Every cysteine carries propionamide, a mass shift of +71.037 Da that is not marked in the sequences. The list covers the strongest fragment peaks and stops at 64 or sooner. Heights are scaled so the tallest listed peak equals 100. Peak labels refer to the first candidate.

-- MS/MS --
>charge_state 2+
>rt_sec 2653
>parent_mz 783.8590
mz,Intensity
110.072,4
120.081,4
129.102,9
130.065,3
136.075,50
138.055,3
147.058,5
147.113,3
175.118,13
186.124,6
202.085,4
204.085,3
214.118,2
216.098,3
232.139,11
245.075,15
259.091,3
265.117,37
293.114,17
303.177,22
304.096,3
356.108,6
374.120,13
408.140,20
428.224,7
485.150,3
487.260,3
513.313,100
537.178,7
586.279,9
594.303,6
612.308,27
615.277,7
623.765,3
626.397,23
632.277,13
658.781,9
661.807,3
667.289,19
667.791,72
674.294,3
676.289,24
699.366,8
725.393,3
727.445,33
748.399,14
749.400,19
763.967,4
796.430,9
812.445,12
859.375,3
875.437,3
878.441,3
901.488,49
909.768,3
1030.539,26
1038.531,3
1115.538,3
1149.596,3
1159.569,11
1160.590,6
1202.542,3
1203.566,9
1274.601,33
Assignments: 175.118 y1 +R | 232.139 y2 +G | 303.177 y3 +A | 513.313 y5 +PI | 626.397 y6 +L | 727.445 y7 +T | 901.488 y8 +C | 1030.539 y9 +E | 1159.569 y10 +E | 1274.601 y11 +D | 293.114 b2 +YE | 408.140 b3 +D | 537.178 b4 +E | 265.117 a2 | 245.075 int ED | 259.091 int EE | 304.096 int EC | 356.108 int EDE-H2O | 374.120 int EDE | 136.075 immonium Y
ID: YEDEECTLPIAGR
Confidence: 0.99
Competing matches: nothing close
Modifications: only the fixed ones; Theoretical neutral mass: 1565.7032 Da; Precursor mass error: +0.2 ppm; Matched intensity: 58%; Bond coverage: 10 of 12; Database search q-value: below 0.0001; Source protein: Fibrillin-1 (FBN1, P35555); Position in protein: 962-974; Residues whose order the peaks leave open: Y1-E2, P9-I10

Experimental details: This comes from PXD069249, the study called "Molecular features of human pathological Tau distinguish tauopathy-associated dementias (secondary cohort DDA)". Biological source: Homo sapiens. Brain homogenised, sarkosyl-insoluble fraction isolated, FASP digestion with trypsin, C18 desalting; nanoLC (120 min gradient, C18) on Q Exactive, label-free DDA with HCD. Sample conditions: material: brain tissue, Brodmann area 39; extract: sarkosyl-insoluble fraction; clinical group: Pick's disease. The digest was prepared with trypsin. Which instrument and fragmentation? Q Exactive HF and HCD.